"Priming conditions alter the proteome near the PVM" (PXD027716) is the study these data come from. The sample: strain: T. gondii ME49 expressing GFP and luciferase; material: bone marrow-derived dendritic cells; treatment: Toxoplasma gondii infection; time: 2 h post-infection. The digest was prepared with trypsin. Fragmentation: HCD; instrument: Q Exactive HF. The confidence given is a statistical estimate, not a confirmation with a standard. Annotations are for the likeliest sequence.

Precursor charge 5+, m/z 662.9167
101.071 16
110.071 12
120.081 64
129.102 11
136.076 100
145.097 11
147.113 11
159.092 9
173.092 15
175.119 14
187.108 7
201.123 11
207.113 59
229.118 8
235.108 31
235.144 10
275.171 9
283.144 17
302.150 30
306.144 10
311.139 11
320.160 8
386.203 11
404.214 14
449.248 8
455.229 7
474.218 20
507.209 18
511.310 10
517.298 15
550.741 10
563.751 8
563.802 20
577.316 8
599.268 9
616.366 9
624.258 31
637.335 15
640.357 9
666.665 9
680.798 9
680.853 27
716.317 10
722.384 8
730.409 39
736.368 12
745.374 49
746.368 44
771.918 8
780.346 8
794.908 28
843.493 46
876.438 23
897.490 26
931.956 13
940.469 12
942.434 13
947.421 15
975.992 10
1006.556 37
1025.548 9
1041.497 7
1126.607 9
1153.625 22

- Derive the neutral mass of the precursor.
  3309.547 Da, from (m/z − 1.00728) × 5.

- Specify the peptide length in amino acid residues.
  Number of residues: 29.

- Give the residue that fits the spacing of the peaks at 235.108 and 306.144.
  The gap amounts to 71.036; the matching residue is alanine (A) at residue mass 71.037.

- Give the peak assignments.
  * 175.119 = y1 +R
* 511.310 = y4 +AHK
* 640.357 = y5 +E
* 897.490 = y8 +GSI
* 449.248 = y8++
* 1025.548 = y9 +Q
* 1126.607 = y10 +T
* 563.802 = y10++
* 637.335 = y11++ +F
* 680.853 = y12++ +S
* 745.374 = y13++ +E
* 794.908 = y14++ +V
* 876.438 = y15++ +Y
* 940.469 = y16++ +Q
* 975.992 = y17++ +A
* 235.108 = b2 +AY
* 306.144 = b3 +A
* 550.741 = b10++
* 624.258 = b11++ +M(+15.99)
* 680.798 = b12++ +L
* 716.317 = b13++ +A
* 780.346 = b14++ +Q
* 736.368 = y13-H2O++
* 931.956 = y16-NH3++
* 207.113 = a2
* 201.123 = internal SI
* 229.118 = internal VE
* 386.203 = internal QGSI
* 101.071 = imm Q
* 110.071 = imm H
* 120.081 = imm F
* 136.076 = imm Y

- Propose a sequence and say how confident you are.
  1. AYAANSHQEQM(+15.99)LAQYVESFTQGSIEAHKR: firm
Probably mixed in: ATFYLNVLEQK/2 at m/z 663.36, with y1 147.113, b2 173.092, y2 275.171, b3 320.160, y3 404.214, y4 517.298, y5 616.366, y6 730.409, y7 843.493, y8 1006.556, y9 1153.625